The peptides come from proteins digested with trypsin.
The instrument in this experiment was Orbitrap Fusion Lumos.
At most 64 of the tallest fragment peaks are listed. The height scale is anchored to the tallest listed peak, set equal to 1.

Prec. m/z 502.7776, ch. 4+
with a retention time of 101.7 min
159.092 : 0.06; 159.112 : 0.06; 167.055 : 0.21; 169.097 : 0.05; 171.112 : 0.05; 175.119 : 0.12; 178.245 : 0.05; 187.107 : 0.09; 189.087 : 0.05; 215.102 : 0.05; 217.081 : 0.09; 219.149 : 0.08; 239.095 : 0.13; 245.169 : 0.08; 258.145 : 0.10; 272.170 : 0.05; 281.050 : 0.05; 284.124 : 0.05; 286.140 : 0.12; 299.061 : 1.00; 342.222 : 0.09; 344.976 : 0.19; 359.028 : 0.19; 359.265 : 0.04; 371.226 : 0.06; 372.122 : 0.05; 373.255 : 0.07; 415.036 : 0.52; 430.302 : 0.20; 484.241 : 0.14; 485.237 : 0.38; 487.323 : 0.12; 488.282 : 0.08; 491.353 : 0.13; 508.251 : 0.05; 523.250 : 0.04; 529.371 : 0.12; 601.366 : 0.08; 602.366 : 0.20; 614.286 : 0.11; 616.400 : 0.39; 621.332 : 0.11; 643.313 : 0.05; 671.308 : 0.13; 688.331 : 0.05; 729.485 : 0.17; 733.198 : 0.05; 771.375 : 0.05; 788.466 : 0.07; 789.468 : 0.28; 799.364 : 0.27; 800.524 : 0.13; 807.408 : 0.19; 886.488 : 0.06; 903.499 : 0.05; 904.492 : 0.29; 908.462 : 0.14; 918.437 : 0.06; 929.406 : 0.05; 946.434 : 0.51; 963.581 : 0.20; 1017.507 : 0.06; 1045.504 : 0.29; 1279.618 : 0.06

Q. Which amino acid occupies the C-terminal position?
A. The residue is lysine (K).

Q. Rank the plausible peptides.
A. DRVNEGQFVYALSVAIVK 99%

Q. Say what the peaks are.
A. 946.43: b8, 616.40: y6, 1045.50: b9, 799.36: b7, 430.30: y4, 963.58: y9, 729.49: y7, 800.52: y8, 671.31: b6, 529.37: y5, 614.29: b5, 258.15: SVA internal, 371.23: ALSV internal, 1279.62: b11, 918.44: a8, 1017.51: a9, 688.33: b12-17^2, 771.38: a7, 643.31: a6, 929.41: b8-17, 359.27: y3, 523.25: b9^2

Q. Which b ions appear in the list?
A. b5, b6, b7, b8, b9 and b11.

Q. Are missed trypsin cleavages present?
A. Cleavage did not occur after R2; the total is 1.

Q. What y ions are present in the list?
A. y3, y4, y5, y6, y7, y8 and y9.

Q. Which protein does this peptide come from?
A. Hemocyanin/hexamerin middle domain-containing protein (g.40478, A0A1B6FQ89, Cuerna arida), residues 97 to 114; the same sequence is also encoded elsewhere (other genes: 2).